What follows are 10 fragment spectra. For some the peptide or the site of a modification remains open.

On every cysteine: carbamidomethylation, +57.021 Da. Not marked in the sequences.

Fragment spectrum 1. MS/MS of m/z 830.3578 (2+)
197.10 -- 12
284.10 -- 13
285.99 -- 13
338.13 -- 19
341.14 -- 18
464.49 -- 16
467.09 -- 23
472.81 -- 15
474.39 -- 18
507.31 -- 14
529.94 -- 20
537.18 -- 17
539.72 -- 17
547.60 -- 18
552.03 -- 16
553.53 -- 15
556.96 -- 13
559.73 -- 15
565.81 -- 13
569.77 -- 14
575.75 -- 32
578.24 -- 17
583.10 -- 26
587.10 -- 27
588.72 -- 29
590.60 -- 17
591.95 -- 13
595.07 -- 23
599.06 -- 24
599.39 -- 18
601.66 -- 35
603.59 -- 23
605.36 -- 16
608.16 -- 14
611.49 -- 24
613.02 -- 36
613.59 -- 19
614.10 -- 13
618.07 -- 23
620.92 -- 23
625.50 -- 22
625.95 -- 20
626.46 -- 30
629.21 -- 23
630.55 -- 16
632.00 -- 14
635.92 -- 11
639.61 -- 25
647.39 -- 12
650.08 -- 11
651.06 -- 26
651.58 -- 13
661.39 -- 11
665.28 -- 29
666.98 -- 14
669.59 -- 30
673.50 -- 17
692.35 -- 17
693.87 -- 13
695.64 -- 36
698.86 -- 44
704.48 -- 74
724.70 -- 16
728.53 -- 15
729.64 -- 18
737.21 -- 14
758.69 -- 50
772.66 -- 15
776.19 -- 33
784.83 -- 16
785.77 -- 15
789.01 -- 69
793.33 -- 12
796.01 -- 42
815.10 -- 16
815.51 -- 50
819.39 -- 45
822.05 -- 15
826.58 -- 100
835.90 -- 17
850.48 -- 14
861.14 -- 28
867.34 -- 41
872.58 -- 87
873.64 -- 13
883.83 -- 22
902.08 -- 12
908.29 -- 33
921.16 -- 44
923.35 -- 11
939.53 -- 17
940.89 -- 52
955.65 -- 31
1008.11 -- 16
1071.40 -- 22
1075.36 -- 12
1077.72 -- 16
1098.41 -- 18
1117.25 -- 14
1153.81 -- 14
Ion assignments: no ion series assigned
Best match: no peptide assigned

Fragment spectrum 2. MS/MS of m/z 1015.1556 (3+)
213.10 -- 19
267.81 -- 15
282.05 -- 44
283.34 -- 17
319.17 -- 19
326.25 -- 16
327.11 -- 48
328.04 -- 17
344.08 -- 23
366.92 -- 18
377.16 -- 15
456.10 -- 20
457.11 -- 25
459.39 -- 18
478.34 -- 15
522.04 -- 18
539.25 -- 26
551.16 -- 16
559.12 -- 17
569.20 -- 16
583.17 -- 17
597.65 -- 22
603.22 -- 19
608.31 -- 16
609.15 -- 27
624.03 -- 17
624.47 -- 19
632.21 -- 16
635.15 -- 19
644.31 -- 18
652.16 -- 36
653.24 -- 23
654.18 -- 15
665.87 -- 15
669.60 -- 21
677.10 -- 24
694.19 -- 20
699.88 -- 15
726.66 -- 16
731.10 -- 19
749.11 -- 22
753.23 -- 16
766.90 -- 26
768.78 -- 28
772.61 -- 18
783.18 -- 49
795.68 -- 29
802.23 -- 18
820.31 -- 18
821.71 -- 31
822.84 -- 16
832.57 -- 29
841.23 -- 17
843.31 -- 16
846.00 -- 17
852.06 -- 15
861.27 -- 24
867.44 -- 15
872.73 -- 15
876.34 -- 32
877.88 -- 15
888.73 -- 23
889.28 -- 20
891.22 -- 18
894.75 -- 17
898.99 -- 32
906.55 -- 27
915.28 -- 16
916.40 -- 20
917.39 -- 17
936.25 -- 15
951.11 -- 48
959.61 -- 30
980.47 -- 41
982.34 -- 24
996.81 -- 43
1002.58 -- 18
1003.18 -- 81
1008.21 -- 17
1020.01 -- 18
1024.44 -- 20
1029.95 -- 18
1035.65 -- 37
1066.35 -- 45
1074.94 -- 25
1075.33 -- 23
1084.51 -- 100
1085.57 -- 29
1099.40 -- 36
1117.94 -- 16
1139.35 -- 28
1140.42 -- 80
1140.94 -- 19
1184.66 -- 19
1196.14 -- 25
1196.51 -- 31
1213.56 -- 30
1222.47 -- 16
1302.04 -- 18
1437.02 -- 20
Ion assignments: no ion series assigned
Best match: no peptide assigned

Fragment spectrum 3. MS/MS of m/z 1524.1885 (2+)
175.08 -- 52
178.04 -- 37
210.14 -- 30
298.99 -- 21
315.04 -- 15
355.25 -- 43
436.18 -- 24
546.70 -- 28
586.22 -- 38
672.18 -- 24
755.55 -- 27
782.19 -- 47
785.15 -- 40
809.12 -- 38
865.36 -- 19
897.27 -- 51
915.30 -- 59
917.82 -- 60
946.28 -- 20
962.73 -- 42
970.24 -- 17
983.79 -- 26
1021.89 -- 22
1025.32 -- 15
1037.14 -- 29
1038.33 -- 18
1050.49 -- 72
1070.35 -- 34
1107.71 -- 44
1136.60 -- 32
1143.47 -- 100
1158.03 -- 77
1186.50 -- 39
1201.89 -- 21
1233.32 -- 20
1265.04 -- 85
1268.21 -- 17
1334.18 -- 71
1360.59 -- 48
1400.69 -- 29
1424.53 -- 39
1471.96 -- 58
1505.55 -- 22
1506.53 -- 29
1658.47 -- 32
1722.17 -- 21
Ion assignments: no ion series assigned
Best match: no peptide assigned

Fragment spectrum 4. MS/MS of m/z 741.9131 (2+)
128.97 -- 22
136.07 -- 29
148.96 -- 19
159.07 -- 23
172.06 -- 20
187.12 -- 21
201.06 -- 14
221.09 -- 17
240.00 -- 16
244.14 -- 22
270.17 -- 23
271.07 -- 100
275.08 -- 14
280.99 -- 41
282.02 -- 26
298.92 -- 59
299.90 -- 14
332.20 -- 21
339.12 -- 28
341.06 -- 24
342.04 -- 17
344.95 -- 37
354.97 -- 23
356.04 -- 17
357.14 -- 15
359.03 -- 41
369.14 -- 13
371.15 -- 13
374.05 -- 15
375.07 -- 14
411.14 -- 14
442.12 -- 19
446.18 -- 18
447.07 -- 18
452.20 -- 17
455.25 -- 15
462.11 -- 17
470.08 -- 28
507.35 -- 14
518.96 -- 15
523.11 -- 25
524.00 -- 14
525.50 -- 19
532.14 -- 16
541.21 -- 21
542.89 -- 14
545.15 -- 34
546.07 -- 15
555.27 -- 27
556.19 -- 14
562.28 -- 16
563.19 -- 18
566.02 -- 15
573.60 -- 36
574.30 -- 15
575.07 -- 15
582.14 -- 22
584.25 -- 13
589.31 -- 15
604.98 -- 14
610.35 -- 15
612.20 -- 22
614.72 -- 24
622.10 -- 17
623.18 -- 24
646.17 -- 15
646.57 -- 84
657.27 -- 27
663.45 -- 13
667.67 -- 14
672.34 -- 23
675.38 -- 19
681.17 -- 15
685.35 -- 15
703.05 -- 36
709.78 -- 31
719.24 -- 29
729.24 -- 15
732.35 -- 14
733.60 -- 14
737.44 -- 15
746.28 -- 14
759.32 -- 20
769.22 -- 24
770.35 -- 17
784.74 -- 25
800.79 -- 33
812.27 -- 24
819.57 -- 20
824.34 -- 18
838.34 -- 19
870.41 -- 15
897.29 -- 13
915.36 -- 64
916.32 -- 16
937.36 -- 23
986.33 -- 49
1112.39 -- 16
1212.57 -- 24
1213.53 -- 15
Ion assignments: 446.18 (y4), 575.07 (y5), 646.17 (y6), 915.36 (y9), 986.33 (y10), 1212.57 (y12), 172.06 (b2), 271.07 (b3), 128.97 (y1-H2O), 719.24 (b8-NH3), 916.32 (y9 iso1), 1213.53 (y12 iso1)
Best match: NGVLLAPATAEAVEK
Estimated probability: 60%

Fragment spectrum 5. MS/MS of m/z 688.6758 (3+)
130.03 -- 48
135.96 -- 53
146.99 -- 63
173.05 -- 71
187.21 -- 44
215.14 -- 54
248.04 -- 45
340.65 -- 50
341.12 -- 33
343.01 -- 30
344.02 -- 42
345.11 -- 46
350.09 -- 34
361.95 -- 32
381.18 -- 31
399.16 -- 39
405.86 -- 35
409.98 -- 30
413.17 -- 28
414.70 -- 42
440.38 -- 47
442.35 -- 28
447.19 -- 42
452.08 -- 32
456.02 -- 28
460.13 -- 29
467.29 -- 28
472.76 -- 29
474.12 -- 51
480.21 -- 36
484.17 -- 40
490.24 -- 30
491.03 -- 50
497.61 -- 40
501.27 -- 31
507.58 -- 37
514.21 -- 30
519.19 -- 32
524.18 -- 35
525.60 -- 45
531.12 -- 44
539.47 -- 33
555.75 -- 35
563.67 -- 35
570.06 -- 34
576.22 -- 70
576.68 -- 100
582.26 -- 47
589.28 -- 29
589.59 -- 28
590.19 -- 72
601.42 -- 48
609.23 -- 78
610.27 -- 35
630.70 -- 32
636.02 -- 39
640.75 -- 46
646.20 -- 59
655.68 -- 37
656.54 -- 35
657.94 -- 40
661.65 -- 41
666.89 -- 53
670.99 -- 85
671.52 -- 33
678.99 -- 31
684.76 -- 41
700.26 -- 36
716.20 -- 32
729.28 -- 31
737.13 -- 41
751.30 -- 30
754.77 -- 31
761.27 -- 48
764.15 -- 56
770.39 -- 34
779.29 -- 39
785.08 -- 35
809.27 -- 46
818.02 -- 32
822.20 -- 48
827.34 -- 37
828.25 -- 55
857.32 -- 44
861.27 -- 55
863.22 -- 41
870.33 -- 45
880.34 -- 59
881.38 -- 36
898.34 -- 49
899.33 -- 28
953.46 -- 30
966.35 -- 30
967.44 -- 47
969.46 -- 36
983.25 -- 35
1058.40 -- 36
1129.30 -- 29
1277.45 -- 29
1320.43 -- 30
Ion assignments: no ion series assigned
Best match: not identified

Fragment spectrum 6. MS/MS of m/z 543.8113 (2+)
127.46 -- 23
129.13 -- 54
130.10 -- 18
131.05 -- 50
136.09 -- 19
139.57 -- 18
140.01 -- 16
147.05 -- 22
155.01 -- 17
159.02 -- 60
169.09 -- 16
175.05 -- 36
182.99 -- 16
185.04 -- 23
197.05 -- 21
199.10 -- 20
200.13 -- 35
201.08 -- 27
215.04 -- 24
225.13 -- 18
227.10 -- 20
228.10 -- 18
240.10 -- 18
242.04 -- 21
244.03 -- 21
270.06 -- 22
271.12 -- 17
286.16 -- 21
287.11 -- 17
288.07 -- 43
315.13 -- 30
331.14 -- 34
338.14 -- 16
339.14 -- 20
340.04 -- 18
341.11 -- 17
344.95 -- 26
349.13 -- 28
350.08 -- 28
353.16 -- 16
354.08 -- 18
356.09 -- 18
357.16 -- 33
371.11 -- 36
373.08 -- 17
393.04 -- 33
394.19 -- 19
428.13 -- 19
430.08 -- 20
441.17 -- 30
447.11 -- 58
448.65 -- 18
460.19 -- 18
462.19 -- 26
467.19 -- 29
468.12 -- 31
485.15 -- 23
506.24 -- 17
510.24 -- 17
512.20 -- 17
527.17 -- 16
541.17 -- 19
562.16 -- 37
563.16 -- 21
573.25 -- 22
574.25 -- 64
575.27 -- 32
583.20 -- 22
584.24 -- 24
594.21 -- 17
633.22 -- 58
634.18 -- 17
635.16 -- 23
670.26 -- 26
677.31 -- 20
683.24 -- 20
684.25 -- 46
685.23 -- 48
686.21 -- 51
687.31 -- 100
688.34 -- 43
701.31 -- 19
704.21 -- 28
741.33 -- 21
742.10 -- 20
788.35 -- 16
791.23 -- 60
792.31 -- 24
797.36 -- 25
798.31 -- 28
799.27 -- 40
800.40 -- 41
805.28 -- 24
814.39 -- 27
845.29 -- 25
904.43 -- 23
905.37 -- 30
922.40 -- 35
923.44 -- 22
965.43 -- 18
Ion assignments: no ion series assigned
Best match: none found

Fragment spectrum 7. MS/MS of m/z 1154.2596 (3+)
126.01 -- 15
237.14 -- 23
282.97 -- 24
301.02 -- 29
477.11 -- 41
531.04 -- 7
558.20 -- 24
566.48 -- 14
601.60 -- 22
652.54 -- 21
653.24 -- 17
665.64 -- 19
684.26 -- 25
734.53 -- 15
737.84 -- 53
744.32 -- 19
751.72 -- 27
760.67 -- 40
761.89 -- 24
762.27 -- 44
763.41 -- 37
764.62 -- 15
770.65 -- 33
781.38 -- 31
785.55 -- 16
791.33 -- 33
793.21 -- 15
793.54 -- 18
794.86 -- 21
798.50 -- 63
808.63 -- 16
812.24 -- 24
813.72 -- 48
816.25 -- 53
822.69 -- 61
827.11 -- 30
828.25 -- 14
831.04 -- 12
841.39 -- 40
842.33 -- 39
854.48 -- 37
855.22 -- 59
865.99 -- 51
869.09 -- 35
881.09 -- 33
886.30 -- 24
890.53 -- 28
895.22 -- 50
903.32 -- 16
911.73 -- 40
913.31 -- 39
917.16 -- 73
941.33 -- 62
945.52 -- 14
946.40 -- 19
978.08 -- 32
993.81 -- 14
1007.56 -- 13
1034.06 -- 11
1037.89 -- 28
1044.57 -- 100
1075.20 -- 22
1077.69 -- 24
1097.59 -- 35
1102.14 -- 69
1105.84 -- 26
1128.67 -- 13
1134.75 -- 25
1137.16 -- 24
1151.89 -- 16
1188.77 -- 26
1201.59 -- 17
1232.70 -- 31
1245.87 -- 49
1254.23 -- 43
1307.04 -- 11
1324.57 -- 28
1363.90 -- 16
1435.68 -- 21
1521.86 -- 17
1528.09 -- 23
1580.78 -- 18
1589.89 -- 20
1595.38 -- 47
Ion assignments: no ion series assigned
Best match: not identified

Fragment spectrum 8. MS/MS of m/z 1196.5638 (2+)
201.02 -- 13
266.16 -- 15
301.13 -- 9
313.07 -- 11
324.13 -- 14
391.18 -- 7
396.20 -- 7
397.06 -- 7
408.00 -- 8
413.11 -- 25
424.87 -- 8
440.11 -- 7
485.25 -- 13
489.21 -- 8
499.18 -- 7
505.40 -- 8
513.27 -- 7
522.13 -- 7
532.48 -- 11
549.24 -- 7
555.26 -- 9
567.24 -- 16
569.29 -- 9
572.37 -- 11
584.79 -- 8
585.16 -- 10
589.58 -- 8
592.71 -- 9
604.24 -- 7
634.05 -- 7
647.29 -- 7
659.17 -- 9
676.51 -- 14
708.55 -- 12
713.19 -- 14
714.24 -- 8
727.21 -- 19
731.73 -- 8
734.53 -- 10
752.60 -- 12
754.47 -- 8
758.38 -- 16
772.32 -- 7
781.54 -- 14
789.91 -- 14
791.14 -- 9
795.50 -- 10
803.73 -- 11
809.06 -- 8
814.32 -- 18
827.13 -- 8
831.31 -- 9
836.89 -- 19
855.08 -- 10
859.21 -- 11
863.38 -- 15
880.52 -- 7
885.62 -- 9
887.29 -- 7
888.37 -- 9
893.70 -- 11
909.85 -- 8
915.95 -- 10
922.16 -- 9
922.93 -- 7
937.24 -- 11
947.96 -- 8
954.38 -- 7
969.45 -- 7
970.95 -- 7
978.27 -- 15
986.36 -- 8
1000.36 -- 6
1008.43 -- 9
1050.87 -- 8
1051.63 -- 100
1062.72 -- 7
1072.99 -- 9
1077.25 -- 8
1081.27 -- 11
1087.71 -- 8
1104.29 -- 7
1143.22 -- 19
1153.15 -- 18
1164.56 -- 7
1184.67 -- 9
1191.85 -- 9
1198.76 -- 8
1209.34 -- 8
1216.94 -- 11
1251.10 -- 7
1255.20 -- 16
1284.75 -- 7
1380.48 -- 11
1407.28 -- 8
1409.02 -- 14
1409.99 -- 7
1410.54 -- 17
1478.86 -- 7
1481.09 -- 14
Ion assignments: no ion series assigned
Best match: none found

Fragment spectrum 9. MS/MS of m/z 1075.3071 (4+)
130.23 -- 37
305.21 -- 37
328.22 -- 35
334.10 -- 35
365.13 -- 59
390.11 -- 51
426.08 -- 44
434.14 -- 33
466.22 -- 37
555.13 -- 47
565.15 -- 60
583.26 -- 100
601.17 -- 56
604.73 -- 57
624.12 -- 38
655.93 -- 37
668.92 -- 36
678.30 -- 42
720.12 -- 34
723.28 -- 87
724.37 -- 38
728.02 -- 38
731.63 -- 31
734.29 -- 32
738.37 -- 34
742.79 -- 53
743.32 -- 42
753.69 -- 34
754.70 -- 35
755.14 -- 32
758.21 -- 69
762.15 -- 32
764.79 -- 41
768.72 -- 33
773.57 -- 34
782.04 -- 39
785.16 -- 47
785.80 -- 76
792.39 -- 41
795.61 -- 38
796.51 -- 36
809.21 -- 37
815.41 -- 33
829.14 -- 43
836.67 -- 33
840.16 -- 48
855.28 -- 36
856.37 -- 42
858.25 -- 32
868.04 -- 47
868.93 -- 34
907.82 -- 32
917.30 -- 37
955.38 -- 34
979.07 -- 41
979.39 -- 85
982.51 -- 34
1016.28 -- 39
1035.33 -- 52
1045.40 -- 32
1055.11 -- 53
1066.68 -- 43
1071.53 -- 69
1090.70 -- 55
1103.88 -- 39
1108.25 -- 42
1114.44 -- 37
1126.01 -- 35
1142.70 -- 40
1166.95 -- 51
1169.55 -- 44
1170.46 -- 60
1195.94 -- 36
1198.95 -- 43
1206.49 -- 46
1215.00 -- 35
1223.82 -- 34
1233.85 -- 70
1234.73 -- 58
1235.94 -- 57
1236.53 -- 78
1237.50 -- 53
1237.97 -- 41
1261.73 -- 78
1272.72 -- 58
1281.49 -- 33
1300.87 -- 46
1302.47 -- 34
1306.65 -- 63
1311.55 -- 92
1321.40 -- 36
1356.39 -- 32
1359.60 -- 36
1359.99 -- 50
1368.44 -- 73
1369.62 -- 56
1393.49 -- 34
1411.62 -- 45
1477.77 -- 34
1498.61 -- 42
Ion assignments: no ion series assigned
Best match: none found

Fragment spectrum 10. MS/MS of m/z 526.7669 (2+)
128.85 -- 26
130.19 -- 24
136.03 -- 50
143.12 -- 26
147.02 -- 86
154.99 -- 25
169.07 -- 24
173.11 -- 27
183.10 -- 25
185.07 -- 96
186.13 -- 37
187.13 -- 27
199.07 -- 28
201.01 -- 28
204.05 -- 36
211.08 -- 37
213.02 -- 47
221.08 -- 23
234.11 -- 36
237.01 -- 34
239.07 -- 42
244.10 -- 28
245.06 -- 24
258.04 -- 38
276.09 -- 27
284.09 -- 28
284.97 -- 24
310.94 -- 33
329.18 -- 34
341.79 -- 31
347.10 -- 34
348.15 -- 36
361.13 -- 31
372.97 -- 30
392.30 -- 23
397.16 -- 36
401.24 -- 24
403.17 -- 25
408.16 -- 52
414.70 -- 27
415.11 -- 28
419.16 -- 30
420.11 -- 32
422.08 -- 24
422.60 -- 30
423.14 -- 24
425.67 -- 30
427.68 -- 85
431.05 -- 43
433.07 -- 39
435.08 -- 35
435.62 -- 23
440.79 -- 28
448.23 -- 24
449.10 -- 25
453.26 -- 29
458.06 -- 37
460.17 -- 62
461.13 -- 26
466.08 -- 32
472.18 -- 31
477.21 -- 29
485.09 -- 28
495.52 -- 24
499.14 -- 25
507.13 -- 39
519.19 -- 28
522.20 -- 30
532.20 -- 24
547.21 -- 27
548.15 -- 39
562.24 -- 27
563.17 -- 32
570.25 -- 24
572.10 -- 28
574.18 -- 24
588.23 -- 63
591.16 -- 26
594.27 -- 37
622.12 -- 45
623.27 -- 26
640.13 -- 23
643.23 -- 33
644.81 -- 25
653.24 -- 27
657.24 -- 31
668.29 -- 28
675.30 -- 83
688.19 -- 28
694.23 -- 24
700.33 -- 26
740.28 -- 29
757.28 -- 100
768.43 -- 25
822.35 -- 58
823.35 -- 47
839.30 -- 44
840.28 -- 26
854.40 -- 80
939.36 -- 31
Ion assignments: 147.02 (y1), 276.09 (y2), 347.10 (y3), 460.17 (y4), 588.23 (y5), 675.30 (y6), 822.35 (y7), 570.25 (y5-H2O), 213.02 (b2-H2O), 688.19 (b6-H2O), 461.13 (y4 iso1)
Best match: ETFSQLAEK
Estimated probability: 90%

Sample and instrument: Species sampled: Trichodesmium erythraeum IMS101. Recorded for this sample: strain: IMS101. Proteins were proteolysed with trypsin. Instrument = Orbitrap Fusion. The fragment scans are low resolution (about ±0.5 m/z).